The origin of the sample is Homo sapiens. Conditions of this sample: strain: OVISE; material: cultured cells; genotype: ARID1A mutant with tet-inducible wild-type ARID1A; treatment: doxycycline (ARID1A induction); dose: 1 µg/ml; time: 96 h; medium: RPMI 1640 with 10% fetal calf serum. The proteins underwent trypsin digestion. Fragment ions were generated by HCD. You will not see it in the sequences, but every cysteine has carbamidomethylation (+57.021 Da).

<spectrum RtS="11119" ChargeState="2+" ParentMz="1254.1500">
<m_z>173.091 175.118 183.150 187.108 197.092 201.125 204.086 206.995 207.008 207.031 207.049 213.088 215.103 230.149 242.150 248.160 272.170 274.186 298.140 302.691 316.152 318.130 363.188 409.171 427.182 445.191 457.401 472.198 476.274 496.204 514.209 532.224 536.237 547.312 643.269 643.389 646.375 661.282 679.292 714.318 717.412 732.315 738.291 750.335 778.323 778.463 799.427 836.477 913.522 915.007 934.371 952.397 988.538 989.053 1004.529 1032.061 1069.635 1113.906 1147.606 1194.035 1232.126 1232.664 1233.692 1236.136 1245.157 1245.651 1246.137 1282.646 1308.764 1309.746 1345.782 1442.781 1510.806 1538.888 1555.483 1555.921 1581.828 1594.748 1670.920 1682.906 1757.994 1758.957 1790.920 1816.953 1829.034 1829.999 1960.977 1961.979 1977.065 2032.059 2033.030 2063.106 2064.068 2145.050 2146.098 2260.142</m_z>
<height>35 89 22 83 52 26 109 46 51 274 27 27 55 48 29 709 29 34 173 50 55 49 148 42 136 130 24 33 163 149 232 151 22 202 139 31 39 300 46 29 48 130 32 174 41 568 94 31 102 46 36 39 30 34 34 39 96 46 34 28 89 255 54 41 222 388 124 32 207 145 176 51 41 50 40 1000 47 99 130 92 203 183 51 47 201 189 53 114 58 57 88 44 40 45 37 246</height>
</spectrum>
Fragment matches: y2 248.160; y3 363.188; y4 476.274; y5 547.312; y6 646.375; y7 717.412; y9 913.522; y10 1069.635; y12 1345.782; y14 1555.921; y14²⁺ 778.463; y15 1670.920; y16 1757.994; y17 1829.034; y17²⁺ 915.007; y18²⁺ 988.538; y19 2063.106; y19²⁺ 1032.061; b2 215.103; b3 316.152; b4 445.191; b5 532.224; b6 679.292; b7 750.335; b9 952.397; b14 1594.748; b16 1790.920; b18 1960.977; b19 2032.059; b21 2260.142; y2-H2O 230.149; y14-NH3 1538.888; b2-H2O 197.092; b3-H2O 298.140; b4-H2O 427.182; b5-H2O 514.209; b6-H2O 661.282; b7-H2O 732.315; b9-H2O 934.371; a2 187.108; parent-H2O²⁺ 1245.157; parent-NH3²⁺ 1245.651; internal-AT 173.091; internal-DP 213.088; internal-AVA 242.150; internal-TES 318.130; internal-PILYR 643.389; b18 isotope 1961.979
Peptide call: [+42.0106]-TATESFASDPILYRPVAVALDTK
Assignment confidence: 99%
Runners-up: none in contention
Calculated mass: 2506.2955 Da
Precursor mass error: -4.0 ppm
Share of listed intensity explained: 68%
Protein match: Pyruvate kinase PKM (PKM, P14618)
Protein positions: 93-115
Organism: Homo sapiens
Measured neutral mass: 2506.285 Da
Order taken from the database: T1-A2, P10-I11, L12-Y13, P15-V16, T22-K23